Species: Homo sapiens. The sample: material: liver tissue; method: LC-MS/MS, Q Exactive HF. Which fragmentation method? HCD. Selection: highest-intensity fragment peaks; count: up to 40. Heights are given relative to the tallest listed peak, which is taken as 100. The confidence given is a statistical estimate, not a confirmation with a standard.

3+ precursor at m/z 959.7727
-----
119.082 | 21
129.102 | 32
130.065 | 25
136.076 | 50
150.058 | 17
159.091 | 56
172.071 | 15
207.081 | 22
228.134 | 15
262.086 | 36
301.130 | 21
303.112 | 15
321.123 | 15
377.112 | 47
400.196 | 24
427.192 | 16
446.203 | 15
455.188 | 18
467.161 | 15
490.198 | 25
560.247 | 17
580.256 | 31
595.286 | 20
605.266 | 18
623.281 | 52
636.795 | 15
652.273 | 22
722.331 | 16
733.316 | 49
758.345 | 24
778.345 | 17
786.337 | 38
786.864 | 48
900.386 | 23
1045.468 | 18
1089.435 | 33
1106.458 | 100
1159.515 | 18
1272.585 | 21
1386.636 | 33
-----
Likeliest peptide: TC[Carbamidomethyl]DIKDPSQNINWVVPEGGGGPAYNGM isolated at M+1 (0.90)
Calculated monoisotopic mass: 2875.2905 Da
Cleavages seen: 14 of 26
From protein: Electron transfer flavoprotein-ubiquinone oxidoreductase, mitochondrial (ETFDH, Q16134)
Protein positions: 591-617
Identified fragments:
136.076	imm(Y)
150.058	y1+
159.091	imm(W)
172.071	internal NG
207.081	y2+
228.134	internal NI
262.086	b2+
301.130	internal NW
303.112	y3-H2O+
321.123	y3+
377.112	b3+
400.196	internal NWV
427.192	internal PSQN
446.203	internal PAYN
455.188	internal PEGGGG
467.161	y4-NH3+
490.198	b4+
580.256	b10++
636.795	b11++
652.273	y6+
733.316	b6+
778.345	b13-NH3++
786.864	b13++
900.386	b8-NH3+
1045.468	b9+
1089.435	y12-NH3+
1106.458	y12+
1159.515	b10+
1272.585	b11+
1386.636	b12+